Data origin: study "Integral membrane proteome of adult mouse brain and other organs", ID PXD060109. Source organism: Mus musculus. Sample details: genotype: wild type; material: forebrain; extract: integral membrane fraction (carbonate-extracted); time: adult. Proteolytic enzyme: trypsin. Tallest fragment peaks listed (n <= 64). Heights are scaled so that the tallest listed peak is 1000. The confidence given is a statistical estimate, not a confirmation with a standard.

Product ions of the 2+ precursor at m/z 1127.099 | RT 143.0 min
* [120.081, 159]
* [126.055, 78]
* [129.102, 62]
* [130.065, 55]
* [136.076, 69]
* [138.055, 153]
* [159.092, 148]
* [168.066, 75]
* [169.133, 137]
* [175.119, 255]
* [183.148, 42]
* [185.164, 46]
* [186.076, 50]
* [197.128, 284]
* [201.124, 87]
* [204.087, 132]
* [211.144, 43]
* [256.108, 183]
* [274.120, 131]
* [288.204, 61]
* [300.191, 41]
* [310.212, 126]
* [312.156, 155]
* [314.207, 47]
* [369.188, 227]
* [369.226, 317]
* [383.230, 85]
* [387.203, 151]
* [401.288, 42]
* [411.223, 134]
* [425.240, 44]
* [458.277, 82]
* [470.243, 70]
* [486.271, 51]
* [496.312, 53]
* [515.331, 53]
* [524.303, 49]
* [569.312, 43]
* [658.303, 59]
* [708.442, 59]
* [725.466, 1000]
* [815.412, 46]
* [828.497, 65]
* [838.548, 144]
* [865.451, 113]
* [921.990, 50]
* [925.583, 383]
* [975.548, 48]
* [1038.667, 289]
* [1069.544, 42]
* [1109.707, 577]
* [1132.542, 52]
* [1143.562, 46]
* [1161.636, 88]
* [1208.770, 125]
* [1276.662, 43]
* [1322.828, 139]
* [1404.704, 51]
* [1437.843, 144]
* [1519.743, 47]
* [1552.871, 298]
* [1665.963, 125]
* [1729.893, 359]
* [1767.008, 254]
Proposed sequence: DVPVIPLDQDWFGLELQLR
How sure: 0.98
Monoisotopic mass: 2252.1841 Da; Explained intensity: 24%; Bond coverage: 11 of 18; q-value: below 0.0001; Source protein: Plexin-A2 (Plxna2, P70207); Position in protein: 620-638; Taxon: Mus musculus; Observed mass: 2252.183 Da
Matched peaks: y1 at 175.119, y2 at 288.204, y7 at 828.497, y8 at 975.548, y9 at 1161.636, y10 at 1276.662, y11 at 1404.704, y12 at 1519.743, y14 at 1729.893, y14++ at 865.451, y15++ at 921.990, b3 at 312.156, b4 at 411.223, b5 at 524.303, a4 at 383.230, a5 at 496.312, int PVI at 310.212, imm. F at 120.081, imm. W at 159.092
Looks chimeric with: WSLVTLDDNVALSIPLNLIR [z=2] - b2 at 274.120, b3 at 387.203, y3 at 401.288, b4 at 486.271, y4 at 515.331, y6 at 725.466, y7 at 838.548, y8 at 925.583, y9 at 1038.667, y10 at 1109.707, b10 at 1143.562, y11 at 1208.770, y13 at 1437.843, y14 at 1552.871, y16 at 1767.008